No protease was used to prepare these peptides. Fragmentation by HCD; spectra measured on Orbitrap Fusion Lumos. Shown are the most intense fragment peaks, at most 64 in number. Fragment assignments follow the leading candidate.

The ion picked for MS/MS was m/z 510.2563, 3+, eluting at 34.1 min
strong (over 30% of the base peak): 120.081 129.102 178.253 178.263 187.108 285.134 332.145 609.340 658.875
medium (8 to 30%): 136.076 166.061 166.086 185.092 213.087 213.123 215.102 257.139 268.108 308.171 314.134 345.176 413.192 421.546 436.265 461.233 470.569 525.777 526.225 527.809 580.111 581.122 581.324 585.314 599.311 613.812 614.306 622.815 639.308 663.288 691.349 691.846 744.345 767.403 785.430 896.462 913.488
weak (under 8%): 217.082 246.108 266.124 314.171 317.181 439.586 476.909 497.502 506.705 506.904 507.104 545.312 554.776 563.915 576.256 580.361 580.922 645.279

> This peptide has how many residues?
Residues: 13.

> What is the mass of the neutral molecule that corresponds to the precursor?
1527.747 Da [(m/z − 1.00728) × 3].

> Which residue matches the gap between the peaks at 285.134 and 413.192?
They sit 128.058 apart, and that matches glutamine (Q) (residue mass 128.059).

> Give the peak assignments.
332.145: y3, 526.225: y5, 639.308: y6, 767.403: y7, 622.815: y11^2, 691.349: y12^2, 461.233: y12^3, 285.134: b2, 413.192: b3, 576.256: b4, 663.288: b5, 599.311: b10^2, 217.082: y2-18, 314.134: y3-18, 613.812: y11-18^2, 614.306: y11-17^2, 645.279: b5-18, 744.345: b6-18, 257.139: a2, 308.171: internal-LGH, 436.265: internal-KLGH, 120.081: imm F, 136.076: imm Y, 691.846: y12^2 iso1

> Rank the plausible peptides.
FHQYSVKLGHPDT
Assignment confidence: 99%